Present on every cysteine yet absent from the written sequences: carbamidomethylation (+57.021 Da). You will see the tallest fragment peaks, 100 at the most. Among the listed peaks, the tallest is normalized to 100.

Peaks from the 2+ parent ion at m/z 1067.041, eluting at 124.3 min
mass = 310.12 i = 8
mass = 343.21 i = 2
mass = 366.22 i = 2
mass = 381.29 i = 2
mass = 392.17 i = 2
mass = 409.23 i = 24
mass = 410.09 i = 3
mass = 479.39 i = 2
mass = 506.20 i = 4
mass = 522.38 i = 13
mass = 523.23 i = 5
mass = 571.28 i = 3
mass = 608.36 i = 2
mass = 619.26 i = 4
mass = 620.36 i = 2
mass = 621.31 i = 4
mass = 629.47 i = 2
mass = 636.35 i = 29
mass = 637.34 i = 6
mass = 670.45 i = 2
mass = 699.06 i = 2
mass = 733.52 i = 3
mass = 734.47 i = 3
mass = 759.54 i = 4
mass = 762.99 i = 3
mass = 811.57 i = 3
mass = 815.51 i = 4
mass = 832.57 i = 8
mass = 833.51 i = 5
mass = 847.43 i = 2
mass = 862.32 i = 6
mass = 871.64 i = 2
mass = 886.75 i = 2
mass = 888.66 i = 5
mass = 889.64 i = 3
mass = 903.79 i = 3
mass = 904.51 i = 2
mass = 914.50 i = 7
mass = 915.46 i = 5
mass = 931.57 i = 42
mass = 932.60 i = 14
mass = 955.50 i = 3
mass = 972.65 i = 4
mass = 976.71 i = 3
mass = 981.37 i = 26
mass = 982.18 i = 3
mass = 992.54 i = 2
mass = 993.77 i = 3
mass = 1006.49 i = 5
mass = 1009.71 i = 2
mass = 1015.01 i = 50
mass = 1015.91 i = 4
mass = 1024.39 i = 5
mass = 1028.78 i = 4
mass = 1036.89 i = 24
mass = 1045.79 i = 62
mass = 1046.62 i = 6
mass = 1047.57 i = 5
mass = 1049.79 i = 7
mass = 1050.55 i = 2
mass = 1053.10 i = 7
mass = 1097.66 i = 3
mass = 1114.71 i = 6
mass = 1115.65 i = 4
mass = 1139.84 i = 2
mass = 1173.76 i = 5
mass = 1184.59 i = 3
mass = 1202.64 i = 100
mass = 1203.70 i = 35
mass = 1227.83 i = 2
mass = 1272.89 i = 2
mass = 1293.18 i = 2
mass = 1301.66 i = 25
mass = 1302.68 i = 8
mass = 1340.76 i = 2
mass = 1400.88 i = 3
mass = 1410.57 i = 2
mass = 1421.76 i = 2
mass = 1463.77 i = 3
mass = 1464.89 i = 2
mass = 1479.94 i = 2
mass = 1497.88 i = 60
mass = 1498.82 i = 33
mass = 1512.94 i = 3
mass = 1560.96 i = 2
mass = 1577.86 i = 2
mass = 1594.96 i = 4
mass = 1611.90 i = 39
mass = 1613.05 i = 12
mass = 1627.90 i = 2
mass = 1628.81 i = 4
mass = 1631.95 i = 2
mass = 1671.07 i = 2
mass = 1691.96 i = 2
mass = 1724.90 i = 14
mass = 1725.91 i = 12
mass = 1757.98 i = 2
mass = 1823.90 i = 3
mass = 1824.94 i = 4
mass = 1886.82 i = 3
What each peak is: b2 = 310.12, a3 = 381.29, b3 = 409.23, b3 iso1 = 410.09, y4 = 506.20, b4 = 522.38, b4 iso1 = 523.23, a5 = 608.36, b5-NH3 = 619.26, b5-NH3 iso1 = 620.36, y5 = 621.31, b5 = 636.35, b5 iso1 = 637.34, b6 = 733.52, b7-NH3 = 815.51, b7 = 832.57, b7 iso1 = 833.51, y7 = 847.43, b8-NH3 = 914.50, b8 = 931.57, b8 iso1 = 932.60, y17^2 = 981.37, y10-H2O = 1184.59, y10 = 1202.64, y10 iso1 = 1203.70, y11 = 1301.66, y11 iso1 = 1302.68, y12 = 1400.88, y13 = 1497.88, y13 iso1 = 1498.82, b13 = 1512.94, y14 = 1611.90, y14 iso1 = 1613.05, b14 = 1627.90, y15 = 1724.90, y15 iso1 = 1725.91
Putative peptide: (carb)-EHVINPVVPEELIDEETK
Certainty: 0.90
Modifications: carbamylation on the N-terminus; Bond coverage: 11 of 17; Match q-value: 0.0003; Source protein: S-adenosylmethionine synthase (metK, P54419); Position in protein: 219-236; Taxon: Bacillus subtilis; Observed mass: 2132.067 Da; Order not fixed by the main ion series: P9-E11, E15-K18

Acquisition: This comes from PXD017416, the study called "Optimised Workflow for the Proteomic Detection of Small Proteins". organism=Bacillus subtilis subsp. subtilis str. 168. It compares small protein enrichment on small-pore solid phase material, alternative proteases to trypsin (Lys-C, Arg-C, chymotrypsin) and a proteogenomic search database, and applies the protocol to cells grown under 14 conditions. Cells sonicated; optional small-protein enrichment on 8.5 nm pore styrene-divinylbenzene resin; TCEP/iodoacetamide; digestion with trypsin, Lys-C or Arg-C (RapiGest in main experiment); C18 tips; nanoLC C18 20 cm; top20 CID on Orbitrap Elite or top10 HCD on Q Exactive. Conditions of this sample: strain: 168 trp+; material: cells; extract: Lys-C digest; method: LTQ Orbitrap Elite, CID. Digested with trypsin. Peptides were fragmented with CID. Fragments were measured at unit resolution, so match them within 0.5 m/z.